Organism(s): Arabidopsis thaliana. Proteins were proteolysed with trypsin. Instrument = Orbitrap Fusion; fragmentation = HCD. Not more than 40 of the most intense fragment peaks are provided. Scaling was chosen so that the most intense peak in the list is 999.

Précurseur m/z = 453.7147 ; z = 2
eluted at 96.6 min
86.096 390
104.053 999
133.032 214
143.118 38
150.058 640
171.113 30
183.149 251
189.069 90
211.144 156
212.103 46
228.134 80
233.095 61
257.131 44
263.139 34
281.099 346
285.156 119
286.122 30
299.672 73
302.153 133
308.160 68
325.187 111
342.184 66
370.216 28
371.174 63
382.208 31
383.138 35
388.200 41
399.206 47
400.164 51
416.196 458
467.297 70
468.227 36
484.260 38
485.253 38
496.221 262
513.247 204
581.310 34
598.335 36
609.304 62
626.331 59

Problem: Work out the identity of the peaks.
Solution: 150.058 is y(1)+; 281.099 is y(2)+; 189.069 is b(2)+; 302.153 is b(3)+; 416.196 is b(4)+; 513.247 is b(5)+; 626.331 is b(6)+; 496.221 is b(5)-NH3+; 609.304 is b(6)-NH3+; 388.200 is a(4)+; 485.253 is a(5)+; 598.335 is a(6)+; 143.118 is int GI-CO; 171.113 is int GI; 183.149 is int PI-CO; 211.144 is int PI; 212.103 is int NP; 228.134 is int IN; 285.156 is int GIN; 325.187 is int INP; 342.184 is int PIM; 382.208 is int GINP; 86.096 is immonium L/I; 104.053 is immonium M

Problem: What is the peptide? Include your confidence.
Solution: MGINPIMM (0.99)

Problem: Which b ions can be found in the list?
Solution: b2, b3, b4, b5 and b6.

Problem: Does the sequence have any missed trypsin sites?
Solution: No missed sites.

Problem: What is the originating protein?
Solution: Ribulose bisphosphate carboxylase/oxygenase activase, chloroplastic (RCA, P10896), residues 182 to 189; number of other genes with the same peptide: 1.